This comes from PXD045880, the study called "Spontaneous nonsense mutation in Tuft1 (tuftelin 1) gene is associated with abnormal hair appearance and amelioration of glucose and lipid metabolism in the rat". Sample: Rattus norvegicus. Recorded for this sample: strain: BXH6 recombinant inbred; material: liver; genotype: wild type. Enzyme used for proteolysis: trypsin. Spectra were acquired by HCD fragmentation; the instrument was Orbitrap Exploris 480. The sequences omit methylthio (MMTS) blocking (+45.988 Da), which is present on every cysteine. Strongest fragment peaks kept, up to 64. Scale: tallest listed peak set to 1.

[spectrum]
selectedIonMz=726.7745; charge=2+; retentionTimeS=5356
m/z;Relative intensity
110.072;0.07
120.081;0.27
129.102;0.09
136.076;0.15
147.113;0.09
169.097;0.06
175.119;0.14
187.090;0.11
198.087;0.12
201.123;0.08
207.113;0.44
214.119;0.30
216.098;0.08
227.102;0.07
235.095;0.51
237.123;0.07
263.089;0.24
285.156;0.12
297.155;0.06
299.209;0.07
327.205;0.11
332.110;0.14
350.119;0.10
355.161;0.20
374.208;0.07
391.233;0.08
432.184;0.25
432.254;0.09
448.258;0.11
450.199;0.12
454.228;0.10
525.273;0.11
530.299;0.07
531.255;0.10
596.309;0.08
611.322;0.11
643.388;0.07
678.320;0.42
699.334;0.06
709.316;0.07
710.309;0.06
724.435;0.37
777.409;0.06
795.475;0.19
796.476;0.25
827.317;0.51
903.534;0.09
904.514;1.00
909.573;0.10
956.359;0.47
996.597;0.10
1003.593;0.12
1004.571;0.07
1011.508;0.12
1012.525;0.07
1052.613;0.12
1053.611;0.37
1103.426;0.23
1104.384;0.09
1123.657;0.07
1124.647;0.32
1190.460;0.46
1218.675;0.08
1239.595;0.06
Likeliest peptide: CLSFECPENYR
How sure: secure
Alternatives: none
Mods: only the fixed ones | Molecular formula: C60H89N15O19S4 | Cleavages seen: 6 of 10 | Protein: Fibulin-1 (Fbln1, D3ZQ25) | Organism: Rattus norvegicus | Measured neutral mass: 1451.534 Da
Ions assigned:
ion	m/z
Imm-F	120.081
Imm-Y	136.076
y1	175.119
a2	235.095
b2	263.089
b3-H2O	332.110
b3	350.119
y5	678.320
y6	827.317
y7	956.359
y8	1103.426
y9	1190.460